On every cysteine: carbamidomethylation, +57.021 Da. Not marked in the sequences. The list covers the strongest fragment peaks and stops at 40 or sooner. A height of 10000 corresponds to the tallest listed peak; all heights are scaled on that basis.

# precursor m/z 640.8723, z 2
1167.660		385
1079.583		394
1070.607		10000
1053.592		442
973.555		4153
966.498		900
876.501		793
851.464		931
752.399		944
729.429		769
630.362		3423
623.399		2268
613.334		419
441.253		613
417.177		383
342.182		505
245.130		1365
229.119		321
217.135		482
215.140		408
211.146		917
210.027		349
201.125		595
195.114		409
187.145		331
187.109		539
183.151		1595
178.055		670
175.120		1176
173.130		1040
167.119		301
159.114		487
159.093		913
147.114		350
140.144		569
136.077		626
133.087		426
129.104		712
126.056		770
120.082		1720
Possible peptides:
1. LPPPFVPTLSGR (confidence 99%)
Modifications: none
Elemental formula: C61H97N15O15
Calculated mass: 1279.7289 Da
Precursor error: +0.9 ppm
From protein: Serine/threonine-protein kinase N1 (PKN1, Q16512)
Stretches of unproven order: P7-G11
Assigned peaks: 175.120 [y1], 630.362 [y6], 729.429 [y7], 876.501 [y8], 973.555 [y9], 1070.607 [y10], 1167.660 [y11], 211.146 [b2], 613.334 [y6-NH3], 183.151 [a2], 167.119 [PP-CO internal], 173.130 [LS-CO internal], 187.145 [TL-CO internal], 195.114 [PP internal], 201.125 [LS internal], 215.140 [TL internal], 217.135 [PF-CO internal], 245.130 [PF internal], 342.182 [PPF internal], 441.253 [PPFV internal], 120.082 [F immonium]

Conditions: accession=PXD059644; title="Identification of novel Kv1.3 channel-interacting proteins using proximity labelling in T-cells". Taxon: Homo sapiens. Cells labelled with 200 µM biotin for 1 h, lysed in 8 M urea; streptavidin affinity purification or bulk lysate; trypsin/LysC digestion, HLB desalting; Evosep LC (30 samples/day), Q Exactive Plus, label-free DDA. Sample conditions: strain: Jurkat clone E6-1; material: cells; medium: RPMI-1640 with 10% FBS. The peptides come from proteins digested with trypsin. Fragment m/z values are singly charged equivalents where a charge could be assigned, and as recorded otherwise.